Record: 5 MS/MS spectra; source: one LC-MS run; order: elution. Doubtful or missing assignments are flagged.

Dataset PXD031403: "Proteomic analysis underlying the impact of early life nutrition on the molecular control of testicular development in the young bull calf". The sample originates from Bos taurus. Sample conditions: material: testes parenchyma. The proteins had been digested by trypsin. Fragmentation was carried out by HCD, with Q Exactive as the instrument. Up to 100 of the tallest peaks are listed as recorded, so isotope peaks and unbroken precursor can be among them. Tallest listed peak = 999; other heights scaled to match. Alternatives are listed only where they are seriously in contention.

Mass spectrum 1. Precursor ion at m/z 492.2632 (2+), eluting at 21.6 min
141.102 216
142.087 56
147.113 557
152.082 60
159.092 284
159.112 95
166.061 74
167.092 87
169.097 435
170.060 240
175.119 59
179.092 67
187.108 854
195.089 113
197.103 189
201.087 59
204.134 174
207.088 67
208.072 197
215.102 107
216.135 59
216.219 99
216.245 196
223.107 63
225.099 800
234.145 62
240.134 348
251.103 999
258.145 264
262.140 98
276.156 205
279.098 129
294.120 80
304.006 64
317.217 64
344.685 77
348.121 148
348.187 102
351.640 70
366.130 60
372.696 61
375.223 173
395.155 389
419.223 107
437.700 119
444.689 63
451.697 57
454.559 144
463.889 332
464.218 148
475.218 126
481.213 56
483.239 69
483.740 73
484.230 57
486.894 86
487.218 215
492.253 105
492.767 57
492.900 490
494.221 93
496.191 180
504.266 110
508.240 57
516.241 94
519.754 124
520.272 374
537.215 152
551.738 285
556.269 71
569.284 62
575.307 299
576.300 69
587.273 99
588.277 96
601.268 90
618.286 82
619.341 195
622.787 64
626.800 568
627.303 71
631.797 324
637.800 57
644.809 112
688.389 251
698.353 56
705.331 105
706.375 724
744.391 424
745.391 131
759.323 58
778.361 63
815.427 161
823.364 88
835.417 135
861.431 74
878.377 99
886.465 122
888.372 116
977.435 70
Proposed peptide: PAAPAAQETK
Certainty: uncertain
Fragment ions:
| m/z | ion |
|---|---|
| 141.10 | a2 |
| 147.11 | y1 |
| 169.10 | b2 |
| 240.13 | b3 |
| 372.70 | y7^2+ |
| 576.30 | y5 |
| 744.39 | y7 |
| 745.39 | y7 iso1 |
| 815.43 | y8 |
| 886.47 | y9 |

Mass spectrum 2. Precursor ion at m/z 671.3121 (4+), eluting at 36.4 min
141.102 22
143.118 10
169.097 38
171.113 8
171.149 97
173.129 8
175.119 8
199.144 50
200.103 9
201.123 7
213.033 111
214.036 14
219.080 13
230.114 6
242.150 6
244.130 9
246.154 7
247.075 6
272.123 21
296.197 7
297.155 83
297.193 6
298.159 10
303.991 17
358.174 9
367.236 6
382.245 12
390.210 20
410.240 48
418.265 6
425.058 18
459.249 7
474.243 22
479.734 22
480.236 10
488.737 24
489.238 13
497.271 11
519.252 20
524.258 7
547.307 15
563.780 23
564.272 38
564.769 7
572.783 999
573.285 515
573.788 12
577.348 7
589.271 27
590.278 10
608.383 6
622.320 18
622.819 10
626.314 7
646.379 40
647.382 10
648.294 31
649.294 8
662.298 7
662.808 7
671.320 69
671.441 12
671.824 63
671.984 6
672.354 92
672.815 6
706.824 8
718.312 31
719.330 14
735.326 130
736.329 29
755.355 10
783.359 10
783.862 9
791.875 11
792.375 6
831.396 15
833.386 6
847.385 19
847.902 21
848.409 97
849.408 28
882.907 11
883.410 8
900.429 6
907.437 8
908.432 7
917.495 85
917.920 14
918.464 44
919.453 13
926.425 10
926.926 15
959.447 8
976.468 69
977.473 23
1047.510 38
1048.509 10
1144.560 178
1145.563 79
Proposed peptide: AVVVHAGEDDMGRGGNQASLEN[Deamidated]GNAGR
Certainty: uncertain
Fragment ions:
| m/z | ion |
|---|---|
| 143.12 | a2 |
| 171.11 | b2 |
| 175.12 | y1 |
| 474.24 | y5 |
| 577.35 | b6 |
| 589.27 | y6 |
| 590.28 | y6 iso1 |
| 718.31 | y7 |
| 783.36 | b16^2+ |
| 783.86 | b16^2+ iso1 |
| 831.40 | y8 |
| 847.39 | b17^2+ |
| 882.91 | b18^2+ |
| 883.41 | b18^2+ iso1 |
| 917.92 | b19-NH3^2+ |
| 926.43 | b19^2+ |
| 926.93 | b19^2+ iso1 |

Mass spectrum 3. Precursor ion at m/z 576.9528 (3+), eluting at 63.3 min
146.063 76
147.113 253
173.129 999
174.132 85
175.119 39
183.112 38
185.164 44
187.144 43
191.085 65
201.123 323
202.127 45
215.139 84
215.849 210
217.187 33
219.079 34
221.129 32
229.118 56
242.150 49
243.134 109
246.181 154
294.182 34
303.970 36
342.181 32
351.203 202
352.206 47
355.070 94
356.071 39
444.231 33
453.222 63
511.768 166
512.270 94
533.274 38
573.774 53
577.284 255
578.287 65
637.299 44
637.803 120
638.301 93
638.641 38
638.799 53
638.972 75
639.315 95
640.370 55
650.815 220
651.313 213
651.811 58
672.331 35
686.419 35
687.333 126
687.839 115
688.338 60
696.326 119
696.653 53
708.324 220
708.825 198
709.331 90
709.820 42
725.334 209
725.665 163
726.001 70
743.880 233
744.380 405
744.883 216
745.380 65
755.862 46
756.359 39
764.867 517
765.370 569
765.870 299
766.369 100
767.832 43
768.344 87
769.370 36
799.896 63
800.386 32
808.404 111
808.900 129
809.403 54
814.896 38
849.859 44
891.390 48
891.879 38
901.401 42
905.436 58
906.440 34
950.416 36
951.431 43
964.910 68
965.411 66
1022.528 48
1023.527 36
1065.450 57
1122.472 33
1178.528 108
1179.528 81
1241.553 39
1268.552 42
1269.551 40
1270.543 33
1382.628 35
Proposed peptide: TVIDYN[Deamidated]GERTLDGFK
Certainty: secure
Chemical formula: C76H117N19O27
Explained intensity: 46%
Cleavages seen: 7 of 14
Fragment ions:
| m/z | ion |
|---|---|
| 147.11 | y1 |
| 173.13 | a2 |
| 174.13 | a2 iso1 |
| 183.11 | b2-H2O |
| 201.12 | b2 |
| 202.13 | b2 iso1 |
| 294.18 | y2 |
| 351.20 | y3 |
| 352.21 | y3 iso1 |
| 511.77 | y9^2+ |
| 512.27 | y9^2+ iso1 |
| 650.82 | y11^2+ |
| 651.31 | y11^2+ iso1 |
| 651.81 | y11^2+ iso2 |
| 708.32 | y12^2+ |
| 708.83 | y12^2+ iso1 |
| 709.33 | y12^2+ iso2 |
| 755.86 | y13-H2O^2+ |
| 756.36 | y13-H2O^2+ iso1 |
| 764.87 | y13^2+ |
| 765.37 | y13^2+ iso1 |
| 765.87 | y13^2+ iso2 |
| 766.37 | y13^2+ iso3 |
| 1022.53 | y9 |
| 1023.53 | y9 iso1 |

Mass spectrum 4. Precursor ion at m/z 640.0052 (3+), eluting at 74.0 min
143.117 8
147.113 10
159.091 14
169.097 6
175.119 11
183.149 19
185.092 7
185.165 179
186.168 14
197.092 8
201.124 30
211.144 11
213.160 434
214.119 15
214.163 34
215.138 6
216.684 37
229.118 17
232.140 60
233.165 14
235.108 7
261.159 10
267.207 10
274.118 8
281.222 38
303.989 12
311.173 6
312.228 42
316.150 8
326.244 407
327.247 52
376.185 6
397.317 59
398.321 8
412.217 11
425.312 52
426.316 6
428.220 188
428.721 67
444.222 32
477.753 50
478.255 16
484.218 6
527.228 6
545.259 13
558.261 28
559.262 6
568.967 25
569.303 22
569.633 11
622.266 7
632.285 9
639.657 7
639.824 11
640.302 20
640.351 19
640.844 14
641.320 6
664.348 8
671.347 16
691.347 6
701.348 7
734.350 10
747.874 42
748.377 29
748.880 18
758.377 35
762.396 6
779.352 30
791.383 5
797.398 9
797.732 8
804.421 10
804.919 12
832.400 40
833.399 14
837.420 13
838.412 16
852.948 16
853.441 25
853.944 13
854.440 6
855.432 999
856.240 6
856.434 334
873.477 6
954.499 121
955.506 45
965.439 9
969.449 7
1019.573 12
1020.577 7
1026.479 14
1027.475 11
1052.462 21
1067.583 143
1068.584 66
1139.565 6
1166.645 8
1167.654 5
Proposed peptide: no confident match

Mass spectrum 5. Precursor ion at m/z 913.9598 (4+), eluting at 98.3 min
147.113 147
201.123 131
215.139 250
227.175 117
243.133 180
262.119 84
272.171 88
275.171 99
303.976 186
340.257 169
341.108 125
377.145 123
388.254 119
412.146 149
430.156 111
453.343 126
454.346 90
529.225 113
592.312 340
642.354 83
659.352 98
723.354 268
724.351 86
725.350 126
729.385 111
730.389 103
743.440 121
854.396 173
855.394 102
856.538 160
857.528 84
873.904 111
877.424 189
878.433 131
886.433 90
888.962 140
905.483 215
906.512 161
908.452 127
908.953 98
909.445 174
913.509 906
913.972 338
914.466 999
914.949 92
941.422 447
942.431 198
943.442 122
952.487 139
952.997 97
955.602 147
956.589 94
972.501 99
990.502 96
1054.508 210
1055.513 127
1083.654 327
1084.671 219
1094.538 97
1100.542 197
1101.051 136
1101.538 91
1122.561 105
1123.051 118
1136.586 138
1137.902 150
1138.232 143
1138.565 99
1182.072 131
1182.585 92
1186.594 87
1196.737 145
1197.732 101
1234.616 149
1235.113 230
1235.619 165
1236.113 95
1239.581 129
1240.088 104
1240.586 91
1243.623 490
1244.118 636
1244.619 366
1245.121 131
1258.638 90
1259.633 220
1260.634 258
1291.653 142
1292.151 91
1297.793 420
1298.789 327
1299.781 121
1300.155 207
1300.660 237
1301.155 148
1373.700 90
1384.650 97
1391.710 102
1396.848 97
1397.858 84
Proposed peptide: EIIQDVTLHDLDVANARPQGGQDILSMMGQLM[Oxidation]K
Certainty: probable
Chemical formula: C154H258N44O52S3
Explained intensity: 42%
Cleavages seen: 10 of 32
Fragment ions:
| m/z | ion |
|---|---|
| 147.11 | y1 |
| 215.14 | a2 |
| 243.13 | b2 |
| 592.31 | y5 |
| 659.35 | y6-CH4SO |
| 723.35 | y6 |
| 724.35 | y6 iso1 |
| 725.35 | y13-H2O^2+ |
| 729.39 | b20^3+ |
| 854.40 | y7 |
| 855.39 | y7 iso1 |
| 877.42 | y8-CH4SO |
| 878.43 | y8-CH4SO iso1 |
| 909.45 | p-H2O^4+ |
| 941.42 | y8 |
| 942.43 | y8 iso1 |
| 943.44 | y8 iso2 |
| 952.49 | b17^2+ |
| 953.00 | b17^2+ iso1 |
| 1054.51 | y9 |
| 1055.51 | y9 iso1 |
| 1122.56 | y21-NH3^2+ |
| 1234.62 | b23-H2O^2+ |
| 1235.11 | b23-H2O^2+ iso1 |
| 1235.62 | b23-H2O^2+ iso2 |
| 1236.11 | b23-H2O^2+ iso3 |
| 1243.62 | b23^2+ |
| 1244.12 | b23^2+ iso1 |
| 1244.62 | b23^2+ iso2 |
| 1245.12 | b23^2+ iso3 |
| 1260.63 | b11-NH3 |
| 1291.65 | b24-NH3^2+ |
| 1292.15 | b24-NH3^2+ iso1 |
| 1300.16 | b24^2+ |
| 1300.66 | b24^2+ iso1 |
| 1301.16 | b24^2+ iso2 |
| 1391.71 | b26-NH3^2+ |